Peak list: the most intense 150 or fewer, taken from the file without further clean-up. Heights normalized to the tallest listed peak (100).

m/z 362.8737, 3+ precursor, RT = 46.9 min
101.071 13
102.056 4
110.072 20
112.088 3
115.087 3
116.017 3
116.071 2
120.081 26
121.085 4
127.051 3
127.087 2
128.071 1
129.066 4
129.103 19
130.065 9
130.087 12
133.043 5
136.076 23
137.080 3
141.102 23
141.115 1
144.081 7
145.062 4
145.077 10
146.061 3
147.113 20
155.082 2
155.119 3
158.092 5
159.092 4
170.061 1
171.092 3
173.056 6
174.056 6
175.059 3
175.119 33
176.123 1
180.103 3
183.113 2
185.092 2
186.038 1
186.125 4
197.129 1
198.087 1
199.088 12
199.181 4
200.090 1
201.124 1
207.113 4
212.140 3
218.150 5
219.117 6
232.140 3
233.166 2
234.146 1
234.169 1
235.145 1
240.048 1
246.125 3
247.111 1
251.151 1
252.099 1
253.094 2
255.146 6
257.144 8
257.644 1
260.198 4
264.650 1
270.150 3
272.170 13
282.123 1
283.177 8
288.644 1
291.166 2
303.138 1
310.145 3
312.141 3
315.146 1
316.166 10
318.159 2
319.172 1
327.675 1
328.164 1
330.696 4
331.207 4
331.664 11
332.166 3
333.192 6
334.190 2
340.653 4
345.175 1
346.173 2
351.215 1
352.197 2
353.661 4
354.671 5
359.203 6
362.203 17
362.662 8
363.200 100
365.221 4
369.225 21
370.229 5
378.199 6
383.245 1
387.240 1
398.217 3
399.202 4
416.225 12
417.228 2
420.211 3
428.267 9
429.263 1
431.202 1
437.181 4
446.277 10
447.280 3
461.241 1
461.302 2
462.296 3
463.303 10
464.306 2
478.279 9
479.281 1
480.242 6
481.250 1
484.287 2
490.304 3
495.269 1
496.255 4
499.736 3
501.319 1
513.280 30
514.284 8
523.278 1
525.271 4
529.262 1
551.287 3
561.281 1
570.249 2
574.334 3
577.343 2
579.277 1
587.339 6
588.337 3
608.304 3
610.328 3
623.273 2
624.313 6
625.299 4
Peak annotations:
  175.12 y1
  513.28 y5
  120.08 imm(F)
  272.17 y2
  101.07 imm(Q)
  416.23 y4
  316.17 b2-NH3
  446.28 b3
  428.27 b3-H2O
  514.28 y5 isotope
  257.14 y5^2+
  624.31 y6-NH3
  255.15 y2-NH3
  333.19 b2
  359.20 y3
  158.09 y1-NH3
  399.20 y4-NH3
  121.09 imm(F) isotope
  496.26 y5-NH3
  180.10 y3^2+
  398.22 y4-H2O
  112.09 imm(R-NH3)
  447.28 b3 isotope
  574.33 b4
  417.23 y4 isotope
  495.27 y5-H2O
  176.12 y1 isotope
  257.64 y5^2+ isotope
Putative peptide: K(+57.02)FLQPGSPR, 0.65 or (+57.02)-KFLQPGSPR, 0.20
The peaks do not settle the modification site.
Neutral mass: 1085.599 Da

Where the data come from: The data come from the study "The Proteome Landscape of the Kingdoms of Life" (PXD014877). Recorded for this sample: organism: Gallus gallus; fraction: high-pH fraction 7. The digest was prepared with trypsin. Which instrument and fragmentation? Q Exactive and HCD.